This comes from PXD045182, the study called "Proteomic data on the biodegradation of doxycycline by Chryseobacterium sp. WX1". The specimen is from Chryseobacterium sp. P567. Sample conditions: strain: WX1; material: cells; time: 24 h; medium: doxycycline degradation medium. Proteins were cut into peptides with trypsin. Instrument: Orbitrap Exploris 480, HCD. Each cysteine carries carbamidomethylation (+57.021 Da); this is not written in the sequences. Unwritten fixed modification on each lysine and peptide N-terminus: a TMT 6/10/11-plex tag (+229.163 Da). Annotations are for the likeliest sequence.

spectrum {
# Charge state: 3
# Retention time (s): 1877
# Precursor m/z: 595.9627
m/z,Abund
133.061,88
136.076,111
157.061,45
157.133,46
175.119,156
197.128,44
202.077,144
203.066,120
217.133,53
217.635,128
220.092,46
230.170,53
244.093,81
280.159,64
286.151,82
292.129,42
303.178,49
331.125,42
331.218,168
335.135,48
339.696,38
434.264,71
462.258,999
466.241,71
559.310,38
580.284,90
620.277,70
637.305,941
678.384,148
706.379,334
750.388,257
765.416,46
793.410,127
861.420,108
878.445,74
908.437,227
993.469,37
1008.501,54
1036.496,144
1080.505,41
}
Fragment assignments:
y1 +R: 175.119
y2 +Q: 303.178
y3 +Y: 466.241
y4 +N: 580.284
y5 +G: 637.305
y6 +I: 750.388
y7 +Q: 878.445
y8 +D: 993.469
y9 +S: 1080.505
b1 +T: 331.218
b2 +M: 462.258
b3 +P: 559.310
b4 +F: 706.379
b5 +S: 793.410
b6 +D: 908.437
b7 +Q: 1036.496
y2-NH3: 286.151
y5-NH3: 620.277
y7-NH3: 861.420
a2: 434.264
a4: 678.384
a5: 765.416
a7: 1008.501
SD internal: 203.066
DQ internal: 244.093
YQ internal: 292.129
SDQ internal: 331.125
GNY internal: 335.135
Imm-Y: 136.076
tag ion: 230.170
Best match: TMPFSDQIGNYQR - 0.99
Mods: only the fixed ones; Formula: C75[13C]4H121N20[15N]O24S; Monoisotopic mass: 1784.8719 Da; Precursor neutral mass: 1784.866 Da; Residues the ladder does not order: none